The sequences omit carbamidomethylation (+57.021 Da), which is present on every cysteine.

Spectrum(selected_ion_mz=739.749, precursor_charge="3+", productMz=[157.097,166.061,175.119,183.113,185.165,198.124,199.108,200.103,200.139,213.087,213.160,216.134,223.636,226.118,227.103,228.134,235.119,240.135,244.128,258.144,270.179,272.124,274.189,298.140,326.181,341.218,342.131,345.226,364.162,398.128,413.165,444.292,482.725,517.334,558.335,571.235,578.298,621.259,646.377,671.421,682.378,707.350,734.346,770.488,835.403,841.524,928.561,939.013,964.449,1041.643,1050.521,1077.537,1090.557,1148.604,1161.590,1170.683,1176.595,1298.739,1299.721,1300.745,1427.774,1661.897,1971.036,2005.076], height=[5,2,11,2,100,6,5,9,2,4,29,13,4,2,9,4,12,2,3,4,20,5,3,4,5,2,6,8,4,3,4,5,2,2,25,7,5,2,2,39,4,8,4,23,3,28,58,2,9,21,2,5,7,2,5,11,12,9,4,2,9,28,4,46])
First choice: IVGASKPHEQELSAVINVAVR
How sure: 99%
Calculated monoisotopic mass: 2216.2277 Da
Bond coverage: 17 of 20
Measured neutral mass: 2216.225 Da
Residues whose order the peaks leave open: I1-V2, S5-K6, P7-H8
Peak labels: internal-VG = 157.097, y1 = 175.119, a2 = 185.165, internal-SK-H2O = 198.124, internal-IN-CO = 200.139, b2 = 213.160, internal-SK = 216.134, internal-IN = 228.134, internal-PH = 235.119, internal-SAV-H2O = 240.135, internal-SAV = 258.144, b3 = 270.179, y2 = 274.189, b4 = 341.218, y3 = 345.226, internal-PHE = 364.162, y4 = 444.292, y5 = 558.335, internal-PHEQE = 621.259, y6 = 671.421, internal-PHEQEL = 734.346, y7 = 770.488, y8 = 841.524, y9 = 928.561, y17++ = 939.013, y10 = 1041.643, a11 = 1148.604, y11 = 1170.683, b11 = 1176.595, y12 = 1298.739, y13 = 1427.774, y15 = 1661.897, y19 = 2005.076

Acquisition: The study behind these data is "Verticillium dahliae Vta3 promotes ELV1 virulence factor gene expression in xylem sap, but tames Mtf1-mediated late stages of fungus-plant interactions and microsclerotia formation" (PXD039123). The sample was taken from Verticillium dahliae JR2. Recorded for this sample: strain: JR2; material: mycelium; medium: potato dextrose medium; time: 5 days growth; extract: GFP-Trap pull-down eluate. Cleavage enzyme: trypsin. The instrument used was Q Exactive HF. The software merged each recognised isotope cluster into one peak at charge 1.